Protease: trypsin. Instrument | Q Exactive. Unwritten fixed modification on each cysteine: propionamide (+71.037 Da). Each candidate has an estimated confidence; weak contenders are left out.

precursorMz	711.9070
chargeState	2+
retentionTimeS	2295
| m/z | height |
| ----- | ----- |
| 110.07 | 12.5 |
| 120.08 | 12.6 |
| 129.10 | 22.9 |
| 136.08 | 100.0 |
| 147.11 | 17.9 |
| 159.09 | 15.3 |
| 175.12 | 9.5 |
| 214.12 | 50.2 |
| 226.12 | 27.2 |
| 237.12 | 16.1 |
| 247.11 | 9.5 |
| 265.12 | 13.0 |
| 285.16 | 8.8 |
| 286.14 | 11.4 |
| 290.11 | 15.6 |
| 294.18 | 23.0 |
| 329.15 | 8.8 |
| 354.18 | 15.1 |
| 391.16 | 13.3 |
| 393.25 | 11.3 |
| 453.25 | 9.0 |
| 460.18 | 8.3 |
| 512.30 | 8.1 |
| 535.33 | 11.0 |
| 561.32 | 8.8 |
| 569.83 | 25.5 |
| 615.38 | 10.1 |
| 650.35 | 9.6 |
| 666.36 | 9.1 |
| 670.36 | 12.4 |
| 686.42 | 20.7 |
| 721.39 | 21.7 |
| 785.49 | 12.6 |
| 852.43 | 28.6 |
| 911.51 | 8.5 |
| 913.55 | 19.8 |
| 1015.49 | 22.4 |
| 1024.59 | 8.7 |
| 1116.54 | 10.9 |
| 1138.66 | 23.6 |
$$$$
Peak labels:
147.11,y1 +K
615.38,y7
686.42,y8 +A
785.49,y9 +V
393.25,y9^2
913.55,y10 +Q
1138.66,y12 +PQ
569.83,y12^2
214.12,b3 +GGV
285.16,b4 +A
129.10,y1-18
1024.59,y11-17
561.32,y12-17^2
354.18,PQQ internal
453.25,PQQV internal
Suggested sequence: GGVAPQQVAAAIAAAK [90%]
Chemical formula: C62H107N19O19
Calculated mass: 1421.7991 Da
Cleavages seen: 7 of 15
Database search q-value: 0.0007
Neutral mass: 1421.799 Da
Order not fixed by the main ion series: G1-V3, P5-Q6, A10-A15
Probable second peptide in the scan: GSYTYMADAAVFK, charge 2, m/z 712.33; its peaks: y2 294.18, y5 535.33, y6 650.35, y7 721.39, y8 852.43, y9 1015.49, y10 1116.54